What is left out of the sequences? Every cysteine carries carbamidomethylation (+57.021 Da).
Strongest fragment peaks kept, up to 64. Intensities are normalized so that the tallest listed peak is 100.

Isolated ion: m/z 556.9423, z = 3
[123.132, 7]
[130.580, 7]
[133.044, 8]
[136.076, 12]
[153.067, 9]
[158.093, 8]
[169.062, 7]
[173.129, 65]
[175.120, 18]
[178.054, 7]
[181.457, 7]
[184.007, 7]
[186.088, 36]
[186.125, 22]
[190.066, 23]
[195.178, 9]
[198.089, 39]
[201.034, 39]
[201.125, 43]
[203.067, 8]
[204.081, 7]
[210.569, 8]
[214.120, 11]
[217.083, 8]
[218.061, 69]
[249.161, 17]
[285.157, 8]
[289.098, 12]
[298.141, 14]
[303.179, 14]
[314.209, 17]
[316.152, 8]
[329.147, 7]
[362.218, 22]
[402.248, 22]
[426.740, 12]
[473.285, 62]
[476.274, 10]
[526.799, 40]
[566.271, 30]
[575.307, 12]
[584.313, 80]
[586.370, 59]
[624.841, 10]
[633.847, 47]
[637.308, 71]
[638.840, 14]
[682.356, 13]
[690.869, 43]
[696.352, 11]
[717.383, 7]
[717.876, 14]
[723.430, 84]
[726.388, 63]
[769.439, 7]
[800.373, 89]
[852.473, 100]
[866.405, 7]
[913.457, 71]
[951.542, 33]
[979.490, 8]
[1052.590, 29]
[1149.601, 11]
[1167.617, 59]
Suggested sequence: GCANVDTVEHLAVQR, very strong
Bond coverage: 13 of 14; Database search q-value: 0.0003; From protein: Serine hydroxymethyltransferase (glyA, A0A2C9CE24); Residues: 63-77; Taxon: Kuenenia stuttgartiensis; Cleavage: one end was not made by the enzyme
Fragment annotation:
| m/z | ion |
|---|---|
| 852.47 | y_7 |
| 723.43 | y_6 |
| 584.31 | y_10²⁺ |
| 218.06 | b_2 |
| 173.13 | internal TV-CO |
| 726.39 | y_13²⁺ |
| 473.29 | y_4 |
| 586.37 | y_5 |
| 1167.62 | y_10 |
| 633.85 | y_11²⁺ |
| 690.87 | y_12²⁺ |
| 201.13 | internal TV |
| 526.80 | y_9²⁺ |
| 186.09 | internal AN |
| 951.54 | y_8 |
| 1052.59 | y_9 |
| 190.07 | a_2 |
| 362.22 | y_6²⁺ |
| 402.25 | y_3 |
| 186.13 | internal NV-CO |
| 175.12 | y_1 |
| 303.18 | y_2 |
| 298.14 | internal VDT-H2O |
| 717.88 | y_13-NH3²⁺ |
| 682.36 | y_12-NH3²⁺ |
| 426.74 | y_7²⁺ |
| 575.31 | y_10-H2O²⁺ |
| 289.10 | b_3 |
| 214.12 | internal NV |
| 1149.60 | y_10-H2O |
| 476.27 | y_8²⁺ |
| 624.84 | y_11-H2O²⁺ |
| 316.15 | internal VDT |
| 133.04 | immonium C(cam) |
| 158.09 | y_1-NH3 |
| 217.08 | internal DT |
| 285.16 | internal ANV |
| 717.38 | y_13-H2O²⁺ |
| 329.15 | internal NVD |

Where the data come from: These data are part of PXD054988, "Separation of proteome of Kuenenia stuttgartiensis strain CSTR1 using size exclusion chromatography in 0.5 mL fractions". Sample from Candidatus Kuenenia stuttgartensis. Experimental condition: run type: fraction series; strain: CSTR1; material: cell extract; extract: size exclusion fraction F18 (0.5 mL); fraction: F18. The enzyme used for digestion was trypsin. Fragmentation by HCD; spectra measured on Orbitrap Fusion.